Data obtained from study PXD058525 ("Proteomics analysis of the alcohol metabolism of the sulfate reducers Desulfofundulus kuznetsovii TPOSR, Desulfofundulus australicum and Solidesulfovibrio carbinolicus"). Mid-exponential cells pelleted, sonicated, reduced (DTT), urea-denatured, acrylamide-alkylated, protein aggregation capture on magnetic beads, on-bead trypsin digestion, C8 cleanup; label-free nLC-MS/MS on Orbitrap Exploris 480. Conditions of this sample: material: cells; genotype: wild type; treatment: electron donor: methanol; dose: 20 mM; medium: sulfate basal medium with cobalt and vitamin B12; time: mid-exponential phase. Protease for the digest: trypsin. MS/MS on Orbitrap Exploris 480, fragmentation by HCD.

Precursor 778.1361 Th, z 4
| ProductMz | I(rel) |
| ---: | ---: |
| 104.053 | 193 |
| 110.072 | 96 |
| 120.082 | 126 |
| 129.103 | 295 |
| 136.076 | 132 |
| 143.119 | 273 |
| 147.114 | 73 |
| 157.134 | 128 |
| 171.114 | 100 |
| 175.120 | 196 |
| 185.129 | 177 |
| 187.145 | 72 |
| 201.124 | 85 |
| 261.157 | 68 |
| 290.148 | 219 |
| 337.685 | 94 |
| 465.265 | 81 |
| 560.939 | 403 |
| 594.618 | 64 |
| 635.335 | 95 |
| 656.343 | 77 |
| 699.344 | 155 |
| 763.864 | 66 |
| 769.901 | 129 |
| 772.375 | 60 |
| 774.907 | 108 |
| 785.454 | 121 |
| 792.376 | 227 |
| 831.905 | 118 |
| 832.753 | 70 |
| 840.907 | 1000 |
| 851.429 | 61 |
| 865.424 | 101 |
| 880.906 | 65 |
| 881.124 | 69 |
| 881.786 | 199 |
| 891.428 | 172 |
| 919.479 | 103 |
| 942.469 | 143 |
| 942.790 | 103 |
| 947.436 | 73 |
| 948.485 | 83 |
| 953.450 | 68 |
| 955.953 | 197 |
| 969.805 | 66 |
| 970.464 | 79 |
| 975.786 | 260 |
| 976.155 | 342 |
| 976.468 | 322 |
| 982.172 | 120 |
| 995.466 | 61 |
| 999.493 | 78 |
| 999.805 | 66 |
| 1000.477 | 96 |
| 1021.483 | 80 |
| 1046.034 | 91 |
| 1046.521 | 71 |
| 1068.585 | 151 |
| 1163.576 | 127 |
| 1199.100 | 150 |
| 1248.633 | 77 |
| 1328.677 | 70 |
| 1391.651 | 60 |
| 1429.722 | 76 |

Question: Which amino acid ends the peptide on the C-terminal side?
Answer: Arginine, i.e. R.

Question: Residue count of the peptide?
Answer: Length: 27 residues.

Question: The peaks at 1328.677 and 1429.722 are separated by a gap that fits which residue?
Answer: Peak-to-peak difference 101.045; matches threonine (T), residue mass 101.048.

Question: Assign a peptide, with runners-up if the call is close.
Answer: LATTERLPWMETPGEGETAHLDLRDDR
P(correct): 99%

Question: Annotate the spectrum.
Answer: M immonium = 104.05 | H immonium = 110.07 | a2 = 157.13 | y1 = 175.12 | b2 = 185.13 | y2 = 290.15 | y5++ = 337.69 | y15+++ = 560.94 | y16+++ = 594.62 | y5-H2O = 656.34 | y12++ = 699.34 | y13++ = 763.86 | b7 = 785.45 | y14++ = 792.38 | y15-H2O++ = 831.91 | y15++ = 840.91 | y22+++ = 865.42 | y16++ = 891.43 | y17-NH3++ = 947.44 | y17++ = 955.95 | y26+++ = 999.49 | b18++ = 1000.48 | y18++ = 1021.48 | b9 = 1068.59 | b11 = 1328.68 | b12 = 1429.72

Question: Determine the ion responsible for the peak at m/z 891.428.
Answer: It is y16++ at m/z 891.428: the last 16 residues (TPGEGETAHLDLRDDR), charge 2+.

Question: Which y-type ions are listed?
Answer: y1, y2, y5, y12, y13, y14, y15, y16, y17, y18, y22 and y26.

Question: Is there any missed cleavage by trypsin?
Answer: 2 missed: after R6 and R24.

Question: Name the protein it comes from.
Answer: Alpha-2-macroglobulin (C3Y92_07020, A0A4P6HJG3, Solidesulfovibrio carbinolicus), residues 1750 to 1776.